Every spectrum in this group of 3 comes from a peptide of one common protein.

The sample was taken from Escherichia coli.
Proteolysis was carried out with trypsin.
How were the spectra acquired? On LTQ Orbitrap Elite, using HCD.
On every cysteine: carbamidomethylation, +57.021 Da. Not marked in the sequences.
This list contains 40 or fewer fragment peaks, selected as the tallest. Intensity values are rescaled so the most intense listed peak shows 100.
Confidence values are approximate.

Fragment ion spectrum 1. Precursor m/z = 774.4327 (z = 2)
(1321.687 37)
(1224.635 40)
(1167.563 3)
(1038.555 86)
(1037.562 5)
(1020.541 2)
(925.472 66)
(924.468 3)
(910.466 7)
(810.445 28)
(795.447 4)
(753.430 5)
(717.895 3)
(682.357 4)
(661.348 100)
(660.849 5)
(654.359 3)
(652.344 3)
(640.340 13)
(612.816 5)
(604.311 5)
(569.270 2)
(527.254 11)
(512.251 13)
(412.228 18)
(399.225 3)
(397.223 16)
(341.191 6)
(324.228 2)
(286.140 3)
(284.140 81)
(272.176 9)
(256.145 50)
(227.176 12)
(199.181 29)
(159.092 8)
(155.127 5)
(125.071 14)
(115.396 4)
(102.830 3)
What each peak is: 155.127 = y1, 159.092 = imm(W), 199.181 = a2, 227.176 = b2, 256.145 = internal-PW-CO, 284.140 = internal-PW, 286.140 = internal-IDG, 324.228 = b3, 341.191 = y3, 397.223 = internal-LPW, 399.225 = internal-IDGL, 412.228 = y4, 512.251 = internal-PWID, 527.254 = y5, 569.270 = internal-PWIDG, 604.311 = y11-NH3^2+, 612.816 = y11^2+, 640.340 = y6, 652.344 = y12-H2O^2+, 661.348 = y12^2+, 682.357 = internal-PWIDGL, 717.895 = y13^2+, 753.430 = y7, 795.447 = b7, 810.445 = y8, 925.472 = y9, 1020.541 = y10-H2O, 1038.555 = y10, 1224.635 = y11, 1321.687 = y12
Best hit: LLPWIDGLLDAGEK[Label:13C(6)15N(2)] (prob. 99%)

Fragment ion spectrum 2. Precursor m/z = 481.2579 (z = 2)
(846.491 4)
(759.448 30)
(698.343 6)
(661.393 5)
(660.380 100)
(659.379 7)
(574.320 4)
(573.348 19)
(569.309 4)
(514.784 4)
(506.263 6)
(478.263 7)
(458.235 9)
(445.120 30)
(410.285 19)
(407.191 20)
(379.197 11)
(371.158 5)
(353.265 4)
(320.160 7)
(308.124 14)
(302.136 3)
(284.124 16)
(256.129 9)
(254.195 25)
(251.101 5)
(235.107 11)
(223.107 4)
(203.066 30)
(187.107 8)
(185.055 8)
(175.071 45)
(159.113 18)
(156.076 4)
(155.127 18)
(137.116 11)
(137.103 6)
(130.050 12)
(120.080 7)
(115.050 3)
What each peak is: 137.116 = y1-H2O, 155.127 = y1, 159.113 = internal-SV-CO, 175.071 = a2, 185.055 = b2-H2O, 187.107 = internal-SV, 203.066 = b2, 223.107 = internal-SY-CO, 251.101 = internal-SY, 254.195 = y2, 284.124 = b3-H2O, 302.136 = b3, 308.124 = internal-SYG, 320.160 = internal-YGV, 353.265 = y3, 371.158 = b4-H2O, 407.191 = internal-VSYG, 410.285 = y4, 573.348 = y5, 660.380 = y6, 759.448 = y7
Best hit: DSVSYGVVK[Label:13C(6)15N(2)] (prob. 99%)

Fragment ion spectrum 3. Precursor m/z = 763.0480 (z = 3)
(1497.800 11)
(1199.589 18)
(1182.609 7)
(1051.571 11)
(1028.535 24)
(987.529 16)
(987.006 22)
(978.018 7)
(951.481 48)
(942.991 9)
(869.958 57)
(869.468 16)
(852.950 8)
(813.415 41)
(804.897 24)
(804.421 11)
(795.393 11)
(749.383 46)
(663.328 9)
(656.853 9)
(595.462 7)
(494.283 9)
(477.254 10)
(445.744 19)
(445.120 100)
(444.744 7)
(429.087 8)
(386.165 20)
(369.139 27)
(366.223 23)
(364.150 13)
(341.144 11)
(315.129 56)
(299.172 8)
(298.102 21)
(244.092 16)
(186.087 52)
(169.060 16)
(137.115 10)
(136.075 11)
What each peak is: 136.075 = imm(Y), 137.115 = y1-H2O, 169.060 = b2-NH3, 186.087 = b2, 244.092 = internal-NE, 298.102 = b3-NH3, 299.172 = internal-LQG, 315.129 = b3, 341.144 = internal-DQP, 364.150 = internal-EAY, 366.223 = y3, 369.139 = b4-NH3, 386.165 = b4, 477.254 = y4-NH3, 494.283 = y4, 656.853 = y12^2+, 749.383 = y14^2+, 804.421 = y15-H2O^2+, 804.897 = y15-NH3^2+, 813.415 = y15^2+, 869.958 = y16^2+, 942.991 = y17-NH3^2+, 951.481 = y17^2+, 978.018 = y18-H2O^2+, 987.006 = y18^2+, 1028.535 = y9, 1199.589 = y11
Best hit: ANEAYLQGQLGNPK[Label:13C(6)15N(2)]GEDQPNK[Label:13C(6)15N(2)] (prob. 99%)

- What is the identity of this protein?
  Fructose-bisphosphate aldolase class 2 (fbaA, P0AB72).

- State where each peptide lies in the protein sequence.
  LLPWIDGLLDAGEK (116-129), DSVSYGVVK (277-285), ANEAYLQGQLGNPKGEDQPNK (306-326).

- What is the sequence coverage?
  The peptides include 44 of the 359 residues of the protein (12%).